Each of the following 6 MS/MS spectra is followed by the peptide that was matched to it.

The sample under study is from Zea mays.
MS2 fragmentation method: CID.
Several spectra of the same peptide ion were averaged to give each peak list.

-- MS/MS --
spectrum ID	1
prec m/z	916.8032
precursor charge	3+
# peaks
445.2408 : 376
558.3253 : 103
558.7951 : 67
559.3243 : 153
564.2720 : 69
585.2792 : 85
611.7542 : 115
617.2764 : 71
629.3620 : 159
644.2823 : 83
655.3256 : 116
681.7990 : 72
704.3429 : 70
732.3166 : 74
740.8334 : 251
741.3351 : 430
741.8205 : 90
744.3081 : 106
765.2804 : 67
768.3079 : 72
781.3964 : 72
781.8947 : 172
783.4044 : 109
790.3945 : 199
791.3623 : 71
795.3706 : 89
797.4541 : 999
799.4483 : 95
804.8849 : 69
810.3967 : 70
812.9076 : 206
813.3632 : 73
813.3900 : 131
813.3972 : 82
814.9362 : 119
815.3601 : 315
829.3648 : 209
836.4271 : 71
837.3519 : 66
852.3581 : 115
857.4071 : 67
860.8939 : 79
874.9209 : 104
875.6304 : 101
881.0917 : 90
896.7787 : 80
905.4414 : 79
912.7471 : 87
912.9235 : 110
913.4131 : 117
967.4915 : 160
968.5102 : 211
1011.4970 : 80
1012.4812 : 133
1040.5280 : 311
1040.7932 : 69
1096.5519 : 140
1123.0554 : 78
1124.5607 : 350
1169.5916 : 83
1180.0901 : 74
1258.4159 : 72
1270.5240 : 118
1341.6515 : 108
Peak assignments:
- y5, 445.24
- y6, 558.33
- y12++, 585.28
- y7, 629.36
- b8, 744.31
- y9, 797.45
- y17++, 812.91
- y17++ isotope, 813.40
- b9, 815.36
- y20++, 967.49
- b11, 1011.50
- y11, 1040.53
- a12, 1096.55
- b12, 1124.56
- y12, 1169.59
- y24-H2O++, 1180.09
- y14, 1341.65
Top hit: SGAVGWGEAPVLPSVTAEDQPAALGAAAR
Conf.: fairly high
Residues the ladder does not order: S1-E8, P10-V11, P13-V15, T16-A17, D19-Q20, P21-A22, G25-R29

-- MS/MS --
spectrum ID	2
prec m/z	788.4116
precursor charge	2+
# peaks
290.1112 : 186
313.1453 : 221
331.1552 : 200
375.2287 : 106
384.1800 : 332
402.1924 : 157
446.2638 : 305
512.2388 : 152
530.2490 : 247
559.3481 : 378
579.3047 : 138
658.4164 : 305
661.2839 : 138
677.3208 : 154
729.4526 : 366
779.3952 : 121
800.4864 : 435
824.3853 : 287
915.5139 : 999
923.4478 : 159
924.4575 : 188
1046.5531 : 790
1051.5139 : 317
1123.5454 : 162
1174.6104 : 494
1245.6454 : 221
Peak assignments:
- b4-H2O, 313.15
- b4, 331.16
- y3, 375.23
- b5-H2O, 384.18
- b5, 402.19
- y4, 446.26
- b6-H2O, 512.24
- b6, 530.25
- y5, 559.35
- y6, 658.42
- b7, 661.28
- y7, 729.45
- prec-H2O++, 779.40
- y8, 800.49
- y9, 915.51
- y10, 1046.55
- y11, 1174.61
- y12, 1245.65
Top hit: SAATAQMDAAVIALSR
Conf.: high
Residues the ladder does not order: S1-T4, L14-R16

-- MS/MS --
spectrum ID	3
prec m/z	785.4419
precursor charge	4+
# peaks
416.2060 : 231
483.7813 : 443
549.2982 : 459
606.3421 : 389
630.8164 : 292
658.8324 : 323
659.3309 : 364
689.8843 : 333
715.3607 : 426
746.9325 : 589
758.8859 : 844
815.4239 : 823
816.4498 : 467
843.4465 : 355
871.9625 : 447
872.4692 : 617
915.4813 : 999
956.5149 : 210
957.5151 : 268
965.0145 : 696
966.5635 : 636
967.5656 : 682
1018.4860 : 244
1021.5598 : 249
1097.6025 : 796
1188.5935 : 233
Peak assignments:
- y4, 416.21
- b10++, 483.78
- b11++, 549.30
- y14++, 658.83
- y14++ isotope, 659.33
- b14-H2O++, 689.88
- y15++, 715.36
- y16++, 758.89
- y17++, 815.42
- y18++, 871.96
- y18++ isotope, 872.47
- y19++, 915.48
- y20-NH3++, 956.51
- y20++, 965.01
- b10, 966.56
- b10 isotope, 967.57
- y10, 1018.49
- y21++, 1021.56
- b11, 1097.60
- y12, 1188.59
Top hit: RPLLLASTGGMIVSLLSLGAGLTVAGHHPDGK
Conf.: fairly high
Residues the ladder does not order: R1-G10, G19-A20, G21-L22, T23-H28, P29-K32

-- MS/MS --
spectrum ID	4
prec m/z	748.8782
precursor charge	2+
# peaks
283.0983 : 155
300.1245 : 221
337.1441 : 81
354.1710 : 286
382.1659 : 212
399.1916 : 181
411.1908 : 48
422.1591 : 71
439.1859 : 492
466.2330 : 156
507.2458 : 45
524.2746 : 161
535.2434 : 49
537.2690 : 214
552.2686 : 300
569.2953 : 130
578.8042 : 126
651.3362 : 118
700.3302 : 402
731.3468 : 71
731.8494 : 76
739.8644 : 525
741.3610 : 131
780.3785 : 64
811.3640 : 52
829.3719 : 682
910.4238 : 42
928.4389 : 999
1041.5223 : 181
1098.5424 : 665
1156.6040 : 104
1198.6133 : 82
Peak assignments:
- b3-NH3, 283.10
- b3, 300.12
- b4-NH3, 382.17
- b4, 399.19
- b5-NH3, 439.19
- y3, 466.23
- y4, 537.27
- b6-NH3, 552.27
- b6, 569.30
- b7-NH3, 651.34
- y5, 700.33
- prec-H2O++, 739.86
- b8-NH3, 780.38
- y6-H2O, 811.36
- y6, 829.37
- y7-H2O, 910.42
- y7, 928.44
- y8, 1041.52
- y9, 1098.54
Top hit: QGNVGIVEYAYQR
Conf.: high
Residues the ladder does not order: Q1-N3, Y11-R13

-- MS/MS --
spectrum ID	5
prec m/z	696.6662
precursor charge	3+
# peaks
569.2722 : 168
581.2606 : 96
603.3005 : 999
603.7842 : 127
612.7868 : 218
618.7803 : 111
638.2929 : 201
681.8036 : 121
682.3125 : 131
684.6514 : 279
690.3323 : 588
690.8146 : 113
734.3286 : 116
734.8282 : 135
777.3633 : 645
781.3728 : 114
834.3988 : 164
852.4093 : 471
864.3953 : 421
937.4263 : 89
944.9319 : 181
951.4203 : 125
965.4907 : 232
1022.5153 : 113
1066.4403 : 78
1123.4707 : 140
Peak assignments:
- b11++, 569.27
- b5, 581.26
- y7, 603.30
- b12-H2O++, 603.78
- b12++, 612.79
- y14++, 618.78
- y8, 690.33
- b14-H2O++, 690.81
- b15-H2O++, 734.33
- b15-NH3++, 734.83
- y9, 777.36
- b7, 781.37
- b8-H2O, 834.40
- b8, 852.41
- y10, 864.40
- y11, 951.42
- b9, 965.49
- b10, 1022.52
- y12, 1066.44
- y13, 1123.47
Top hit: SIQDHISALGDSSSSPGASGSK
Conf.: fairly high
Residues the ladder does not order: S1-H5, I6-S7, P16-K22

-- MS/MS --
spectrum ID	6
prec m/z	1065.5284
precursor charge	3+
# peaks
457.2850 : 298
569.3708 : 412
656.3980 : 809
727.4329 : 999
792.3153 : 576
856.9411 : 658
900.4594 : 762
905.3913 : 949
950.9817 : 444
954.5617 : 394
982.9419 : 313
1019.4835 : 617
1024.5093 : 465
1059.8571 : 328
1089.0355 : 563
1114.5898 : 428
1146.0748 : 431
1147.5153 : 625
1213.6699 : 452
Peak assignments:
- y5, 569.37
- y6, 656.40
- y7, 727.43
- b7, 792.32
- y16++, 856.94
- y17++, 900.46
- b8, 905.39
- y18++, 950.98
- y9, 954.56
- y19++, 1024.51
- y20++, 1089.04
- y10, 1114.59
- b10, 1147.52
Top hit: SSNLC(cam)TEIIEFTSPTETAVC(cam)NLASIALPR
Conf.: fairly high
Residues the ladder does not order: S1-E7, P14-V19, N21-L22, I25-R29